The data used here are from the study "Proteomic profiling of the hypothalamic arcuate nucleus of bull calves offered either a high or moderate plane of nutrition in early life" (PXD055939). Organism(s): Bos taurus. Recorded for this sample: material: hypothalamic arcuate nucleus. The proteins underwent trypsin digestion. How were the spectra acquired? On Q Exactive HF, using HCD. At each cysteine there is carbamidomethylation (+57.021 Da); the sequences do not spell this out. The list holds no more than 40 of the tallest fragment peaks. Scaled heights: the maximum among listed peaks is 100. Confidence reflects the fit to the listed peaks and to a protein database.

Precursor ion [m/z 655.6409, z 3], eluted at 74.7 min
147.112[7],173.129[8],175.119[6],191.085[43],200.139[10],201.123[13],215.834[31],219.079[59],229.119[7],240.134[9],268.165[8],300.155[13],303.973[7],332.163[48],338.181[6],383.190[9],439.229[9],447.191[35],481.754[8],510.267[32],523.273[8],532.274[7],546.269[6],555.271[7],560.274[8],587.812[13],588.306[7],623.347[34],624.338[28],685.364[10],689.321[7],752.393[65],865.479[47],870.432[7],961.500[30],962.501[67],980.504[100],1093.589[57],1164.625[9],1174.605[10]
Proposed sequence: M(+15.99)ASSIFGTPEENPPSWAK - 0.60
Peak labels:
- y1, 147.112
- y5, 588.306
- y6, 685.364
- b2, 219.079
- y2-H2O, 200.139
- y2-NH3, 201.123
- a2, 191.085
Likely interfering peptide: M(+15.99)ALDIEIATYR, charge 2, m/z 656.33; its peaks: y1 175.119, b3 332.163, y2 338.181, y3 439.229, b4 447.191, y4 510.267, b5 560.274, y5 623.347, b6 689.321, y6 752.393, y7 865.479, y8 980.504, y9 1093.589, y10 1164.625